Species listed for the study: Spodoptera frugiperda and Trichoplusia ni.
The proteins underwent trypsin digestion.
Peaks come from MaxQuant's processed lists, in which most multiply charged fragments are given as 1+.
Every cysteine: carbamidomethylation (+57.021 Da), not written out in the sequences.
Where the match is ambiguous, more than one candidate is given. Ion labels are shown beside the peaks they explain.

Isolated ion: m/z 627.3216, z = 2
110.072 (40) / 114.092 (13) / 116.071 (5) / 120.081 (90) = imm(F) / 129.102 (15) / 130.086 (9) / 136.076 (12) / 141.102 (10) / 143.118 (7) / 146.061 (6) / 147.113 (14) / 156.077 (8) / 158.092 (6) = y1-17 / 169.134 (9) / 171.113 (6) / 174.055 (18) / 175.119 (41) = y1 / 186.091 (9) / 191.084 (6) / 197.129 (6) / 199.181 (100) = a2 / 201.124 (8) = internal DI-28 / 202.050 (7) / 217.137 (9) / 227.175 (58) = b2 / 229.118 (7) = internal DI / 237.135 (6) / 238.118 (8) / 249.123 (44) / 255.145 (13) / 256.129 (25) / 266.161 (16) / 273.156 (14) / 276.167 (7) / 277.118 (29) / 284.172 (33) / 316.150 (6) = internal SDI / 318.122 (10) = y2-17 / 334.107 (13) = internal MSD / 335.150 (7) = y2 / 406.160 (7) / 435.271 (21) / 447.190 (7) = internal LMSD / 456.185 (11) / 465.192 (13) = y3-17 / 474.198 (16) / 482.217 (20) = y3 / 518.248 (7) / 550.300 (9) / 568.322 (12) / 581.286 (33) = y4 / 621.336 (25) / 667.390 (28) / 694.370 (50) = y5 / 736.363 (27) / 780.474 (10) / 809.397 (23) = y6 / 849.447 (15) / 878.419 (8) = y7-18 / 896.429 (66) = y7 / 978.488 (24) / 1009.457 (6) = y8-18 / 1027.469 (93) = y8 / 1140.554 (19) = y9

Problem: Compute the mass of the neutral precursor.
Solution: The m/z less the proton mass (1.00728), all multiplied by 2, is 1252.629 Da.

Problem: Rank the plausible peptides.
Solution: ILMSDIVFCR, very strong

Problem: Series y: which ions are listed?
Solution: y1, y2, y3, y4, y5, y6, y7, y8 and y9.

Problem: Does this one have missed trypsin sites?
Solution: No missed cleavages.

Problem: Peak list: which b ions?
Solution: b2.

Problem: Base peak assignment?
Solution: m/z 199.181 is identified as a2, representing the first 2 residues (IL), charge 1+, minus CO.